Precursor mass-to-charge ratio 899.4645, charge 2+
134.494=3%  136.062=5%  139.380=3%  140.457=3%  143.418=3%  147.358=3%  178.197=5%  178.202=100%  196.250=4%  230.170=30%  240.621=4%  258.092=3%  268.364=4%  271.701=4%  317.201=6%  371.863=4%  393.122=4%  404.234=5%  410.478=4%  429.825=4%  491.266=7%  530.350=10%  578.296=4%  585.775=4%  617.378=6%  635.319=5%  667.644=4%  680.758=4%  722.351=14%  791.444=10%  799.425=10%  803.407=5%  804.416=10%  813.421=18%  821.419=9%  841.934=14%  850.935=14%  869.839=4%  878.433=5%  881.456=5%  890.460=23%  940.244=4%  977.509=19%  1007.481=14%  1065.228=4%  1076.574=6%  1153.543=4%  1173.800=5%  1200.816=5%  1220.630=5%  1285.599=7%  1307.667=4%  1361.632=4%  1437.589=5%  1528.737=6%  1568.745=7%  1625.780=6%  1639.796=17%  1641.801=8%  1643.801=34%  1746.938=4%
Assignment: [+229.1629]-SSSSGSVGESSSK[+229.1629]GP
Posterior probability: 99%
Next best: none
Mass error: -0.7 ppm
Share of listed intensity explained: 41%
Protein match: Keratin, type I cytoskeletal 10 (KRT10, P13645)
Residues: 568-582
Organism: Homo sapiens
Peptide ends: one end was not made by the enzyme
Order taken from the database: none
Identified fragments:
y3+: 530.350
y4+: 617.378
y6+: 791.444
y8+: 977.509
y9+: 1076.574
y11+: 1220.630
y12+: 1307.667
b1+: 317.201
b2+: 404.234
b3+: 491.266
b4+: 578.296
b5+: 635.319
b6+: 722.351
b7+: 821.419
b8+: 878.433
b9+: 1007.481
b13++: 813.421
b14++: 841.934
b7-H2O+: 803.407
b13-H2O++: 804.416
parent-H2O++: 890.460
tag ion: 230.170

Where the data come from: Species of origin: Mus musculus. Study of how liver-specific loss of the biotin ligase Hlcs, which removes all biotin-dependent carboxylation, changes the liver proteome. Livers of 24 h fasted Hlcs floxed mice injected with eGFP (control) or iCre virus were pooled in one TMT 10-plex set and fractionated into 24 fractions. Sample conditions: run type: fraction series; material: liver; genotype: Hlcs floxed; time: 24 h fasted; tmt mix: eGFP-injected control and iCre-injected Hlcs liver knockout; fraction: 18. The peptides result from digestion with trypsin. Acquisition: HCD on Orbitrap Fusion Lumos.